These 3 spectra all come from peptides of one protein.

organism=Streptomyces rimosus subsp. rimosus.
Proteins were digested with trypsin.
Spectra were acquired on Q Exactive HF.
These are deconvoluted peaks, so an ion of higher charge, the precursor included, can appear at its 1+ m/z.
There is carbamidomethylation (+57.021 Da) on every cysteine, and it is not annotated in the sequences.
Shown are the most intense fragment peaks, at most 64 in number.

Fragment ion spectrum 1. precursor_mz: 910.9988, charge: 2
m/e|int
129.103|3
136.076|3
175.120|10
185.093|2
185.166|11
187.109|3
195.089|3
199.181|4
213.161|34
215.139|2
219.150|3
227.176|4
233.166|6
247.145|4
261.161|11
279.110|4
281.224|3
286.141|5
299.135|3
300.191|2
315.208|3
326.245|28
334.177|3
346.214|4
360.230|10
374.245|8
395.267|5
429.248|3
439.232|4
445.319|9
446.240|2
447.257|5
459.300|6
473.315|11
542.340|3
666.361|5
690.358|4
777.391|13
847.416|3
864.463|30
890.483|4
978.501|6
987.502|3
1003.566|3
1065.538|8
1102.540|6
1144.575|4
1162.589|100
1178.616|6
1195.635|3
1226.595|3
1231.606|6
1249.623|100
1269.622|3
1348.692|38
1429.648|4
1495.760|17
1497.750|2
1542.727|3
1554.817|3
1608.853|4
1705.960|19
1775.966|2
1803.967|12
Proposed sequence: VLLFVSPSNPTGAVYTR, probability 99%
Fragment annotation: y1 (175.120) | y3 (439.232) | y6 (666.361) | y8 (864.463) | y9 (978.501) | y10 (1065.538) | y11 (1162.589) | y12 (1249.623) | y13 (1348.692) | y14 (1495.760) | y15 (1608.853) | b2 (213.161) | b3 (326.245) | b4 (473.315) | y11-H2O (1144.575) | y12-H2O (1231.606) | b12-NH3 (1195.635) | a2 (185.166) | a4 (445.319) | internal SP (185.093) | internal VS (187.109) | internal LL-CO (199.181) | internal FV-CO (219.150) | internal LL (227.176) | internal LF-CO (233.166) | internal FV (247.145) | internal LF (261.161) | internal PSN (299.135) | internal FVS (334.177) | internal LFV (360.230) | internal LLF (374.245) | Y immonium (136.076)

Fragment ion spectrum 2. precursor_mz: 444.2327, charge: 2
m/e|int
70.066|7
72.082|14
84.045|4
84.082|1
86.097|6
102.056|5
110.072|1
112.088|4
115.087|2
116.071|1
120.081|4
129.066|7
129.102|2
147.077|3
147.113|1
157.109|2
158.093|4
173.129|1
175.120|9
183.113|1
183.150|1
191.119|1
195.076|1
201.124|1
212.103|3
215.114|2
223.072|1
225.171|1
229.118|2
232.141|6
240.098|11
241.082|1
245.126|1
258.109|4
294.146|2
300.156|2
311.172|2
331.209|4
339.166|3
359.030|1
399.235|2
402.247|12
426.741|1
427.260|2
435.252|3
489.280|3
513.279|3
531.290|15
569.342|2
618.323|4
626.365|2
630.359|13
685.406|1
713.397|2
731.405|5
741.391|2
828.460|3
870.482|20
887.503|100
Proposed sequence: EQVEAVGR, probability 99%
Fragment annotation: y1 (175.120) | y2 (232.141) | y3 (331.209) | y4 (402.247) | y5 (531.290) | y6 (630.359) | b2 (258.109) | y1-H2O (157.109) | y1-NH3 (158.093) | y2-NH3 (215.114) | y5-H2O (513.279) | y7-NH3 (741.391) | b2-H2O (240.098) | b2-NH3 (241.082) | b3-H2O (339.166) | a1 (102.056) | internal VEA (300.156) | V immonium (72.082) | E-H2O immonium (84.045) | R-NH3 immonium (112.088)

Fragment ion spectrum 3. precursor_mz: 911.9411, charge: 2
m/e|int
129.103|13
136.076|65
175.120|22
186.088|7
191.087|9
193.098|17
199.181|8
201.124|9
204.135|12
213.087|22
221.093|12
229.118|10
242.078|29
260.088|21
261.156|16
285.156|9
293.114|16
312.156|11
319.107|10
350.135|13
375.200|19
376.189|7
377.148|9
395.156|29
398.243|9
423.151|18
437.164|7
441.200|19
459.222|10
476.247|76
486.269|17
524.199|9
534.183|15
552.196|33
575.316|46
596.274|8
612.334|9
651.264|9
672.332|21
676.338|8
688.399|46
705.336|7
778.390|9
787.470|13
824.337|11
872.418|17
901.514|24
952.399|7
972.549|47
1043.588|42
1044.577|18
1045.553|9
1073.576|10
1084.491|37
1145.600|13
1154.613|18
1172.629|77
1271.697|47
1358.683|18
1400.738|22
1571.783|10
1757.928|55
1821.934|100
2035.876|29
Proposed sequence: DSGYEVEAANVLVTNGGK, probability 99%
Fragment annotation: y2 (204.135) | y3 (261.156) | y4 (375.200) | y5 (476.247) | y6 (575.316) | y7 (688.399) | y8 (787.470) | y9 (901.514) | y10 (972.549) | y11 (1043.588) | y12 (1172.629) | y13 (1271.697) | y14 (1400.738) | b3 (260.088) | b4 (423.151) | b5 (552.196) | b6 (651.264) | y1-H2O (129.103) | y5-NH3 (459.222) | y12-H2O (1154.613) | b3-H2O (242.078) | b5-H2O (534.183) | a4 (395.156) | a5 (524.199) | internal AN (186.088) | internal GY-CO (193.098) | internal VT (201.124) | internal GY (221.093) | internal EV (229.118) | internal ANV (285.156) | internal YE (293.114) | internal GYE (350.135) | internal ANVL (398.243) | Y immonium (136.076)

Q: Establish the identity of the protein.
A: Aminotransferase (SRIMR7_22210, A0ABY3Z8T3).

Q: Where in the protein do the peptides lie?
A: DSGYEVEAANVLVTNGGK (99-116), VLLFVSPSNPTGAVYTR (182-198), EQVEAVGR (199-206).

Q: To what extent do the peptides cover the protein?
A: 43 of 413 residues covered (10%).